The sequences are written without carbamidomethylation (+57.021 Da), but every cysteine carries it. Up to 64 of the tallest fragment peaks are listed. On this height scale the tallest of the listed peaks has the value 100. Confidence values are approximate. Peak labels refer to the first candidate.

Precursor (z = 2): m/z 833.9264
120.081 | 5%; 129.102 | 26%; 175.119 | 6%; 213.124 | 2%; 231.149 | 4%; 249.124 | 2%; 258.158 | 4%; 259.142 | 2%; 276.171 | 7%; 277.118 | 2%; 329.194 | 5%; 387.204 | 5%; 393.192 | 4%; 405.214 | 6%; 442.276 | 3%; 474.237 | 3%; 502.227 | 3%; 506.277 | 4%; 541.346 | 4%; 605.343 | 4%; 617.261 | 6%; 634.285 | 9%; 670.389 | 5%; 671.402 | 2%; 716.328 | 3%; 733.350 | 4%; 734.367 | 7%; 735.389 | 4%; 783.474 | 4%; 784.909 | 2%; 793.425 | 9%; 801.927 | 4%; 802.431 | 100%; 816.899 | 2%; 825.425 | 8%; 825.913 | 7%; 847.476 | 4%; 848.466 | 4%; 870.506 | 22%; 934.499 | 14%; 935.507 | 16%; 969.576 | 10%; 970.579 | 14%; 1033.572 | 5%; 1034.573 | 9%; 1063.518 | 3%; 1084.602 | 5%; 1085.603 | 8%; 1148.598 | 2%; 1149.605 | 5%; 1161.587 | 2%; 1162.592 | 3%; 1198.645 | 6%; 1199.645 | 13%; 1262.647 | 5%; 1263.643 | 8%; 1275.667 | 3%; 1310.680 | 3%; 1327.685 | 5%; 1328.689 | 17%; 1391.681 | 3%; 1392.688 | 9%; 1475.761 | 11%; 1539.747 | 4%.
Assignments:
870.506  y8-CH4SO
1328.689  b12-NH3
934.499  y8
969.576  y9-CH4SO
634.285  b5
276.171  b2
405.214  b3
1198.645  y11-CH4SO
617.261  b5-NH3
175.119  y1
120.081  imm F
670.389  y6-CH4SO
1327.685  b12-H2O
1033.572  y9
1084.602  y10-CH4SO
1262.647  y11
387.204  b3-H2O
329.194  y3-CH4SO
783.474  y7-CH4SO
801.927  parent-CH4SO++
605.343  y5
541.346  y5-CH4SO
393.192  y3
847.476  y7
258.158  b2-H2O
733.350  b6
506.277  y4
502.227  b4-NH3
442.276  y4-CH4SO
716.328  b6-NH3
1391.681  y12
1148.598  y10
259.142  b2-NH3
1161.587  b10
Interpretation: KFENDVSLEVIAM(ox)R
How sure: very high
Modified residues: oxidation on M13
Formula: C72H119N19O24S
Calculated monoisotopic mass: 1665.8396 Da
Precursor mass error: -0.8 ppm
Intensity explained: 40%
Organism: Pisum sativum
Precursor neutral mass: 1665.838 Da
Order not fixed by the main ion series: K1-F2, L8-E9, A12-M13

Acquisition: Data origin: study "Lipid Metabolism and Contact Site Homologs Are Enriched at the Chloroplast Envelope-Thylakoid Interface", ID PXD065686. Sample source (organism): Lathyrus oleraceus. Recorded for this sample: material: chloroplast membrane fraction; extract: sucrose gradient membrane fraction, in-gel tryptic digest. Digestion enzyme: trypsin. MS/MS acquired on Orbitrap Eclipse.